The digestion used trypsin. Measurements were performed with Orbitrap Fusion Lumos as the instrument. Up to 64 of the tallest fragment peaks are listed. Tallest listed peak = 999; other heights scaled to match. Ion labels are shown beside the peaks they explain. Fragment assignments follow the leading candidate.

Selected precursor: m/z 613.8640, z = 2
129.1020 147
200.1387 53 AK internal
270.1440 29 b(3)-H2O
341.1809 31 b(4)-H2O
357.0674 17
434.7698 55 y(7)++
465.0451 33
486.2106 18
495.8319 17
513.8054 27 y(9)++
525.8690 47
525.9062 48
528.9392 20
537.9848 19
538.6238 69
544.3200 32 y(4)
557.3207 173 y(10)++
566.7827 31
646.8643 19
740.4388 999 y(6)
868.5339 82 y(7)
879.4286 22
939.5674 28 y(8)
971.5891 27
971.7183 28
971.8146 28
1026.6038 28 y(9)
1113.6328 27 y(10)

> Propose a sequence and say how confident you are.
ISSAKPVLQQR - 0.99

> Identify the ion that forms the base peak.
The m/z 740.4388 peak is y(6), meaning the last 6 residues (PVLQQR), charge 1+.

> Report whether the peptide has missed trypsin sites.
None were missed.

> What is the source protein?
Leucine-rich repeat protein (SS50377_25702, A0A9P8LP04), residues 644 to 654 (other genes whose proteins hold it: 1).

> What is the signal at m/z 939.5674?
The peak at m/z 939.5674 belongs to y(8), i.e. the last 8 residues (AKPVLQQR), charge 1+.